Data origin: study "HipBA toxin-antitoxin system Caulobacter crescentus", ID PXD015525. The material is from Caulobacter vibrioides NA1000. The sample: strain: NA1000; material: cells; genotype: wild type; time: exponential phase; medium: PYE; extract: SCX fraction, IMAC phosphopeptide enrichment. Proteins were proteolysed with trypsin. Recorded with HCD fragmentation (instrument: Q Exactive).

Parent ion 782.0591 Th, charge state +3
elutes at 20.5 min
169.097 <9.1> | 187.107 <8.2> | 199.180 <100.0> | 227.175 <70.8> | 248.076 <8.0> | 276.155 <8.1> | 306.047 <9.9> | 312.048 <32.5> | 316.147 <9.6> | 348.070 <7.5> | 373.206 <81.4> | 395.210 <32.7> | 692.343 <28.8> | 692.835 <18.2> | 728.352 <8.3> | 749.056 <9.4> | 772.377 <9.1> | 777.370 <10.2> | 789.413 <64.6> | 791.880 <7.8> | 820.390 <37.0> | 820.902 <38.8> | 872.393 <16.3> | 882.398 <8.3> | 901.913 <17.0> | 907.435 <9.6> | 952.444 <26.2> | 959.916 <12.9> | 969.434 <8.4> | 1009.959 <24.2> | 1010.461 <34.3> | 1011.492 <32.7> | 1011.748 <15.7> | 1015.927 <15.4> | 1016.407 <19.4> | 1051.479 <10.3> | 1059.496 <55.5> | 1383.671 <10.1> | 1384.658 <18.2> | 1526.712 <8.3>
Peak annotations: 199.180 is a2, 373.206 is y3, 227.175 is b2, 1059.496 is y22 2+, 820.390 is y18 2+, 1010.461 is y21 2+ iso1, 952.444 is y20 2+, 1009.959 is y21 2+, 901.913 is y19 2+, 1383.671 is y14, 316.147 is int(VDT), 169.097 is int(AP), 187.107 is y3 2+, 276.155 is y2, 791.880 is y17 2+
Possible sequences:
  IIVDTYGGAAPHGGGAFSGKDPT(+27.99)K (prob. 0.35)
  something unlisted (prob. 0.65)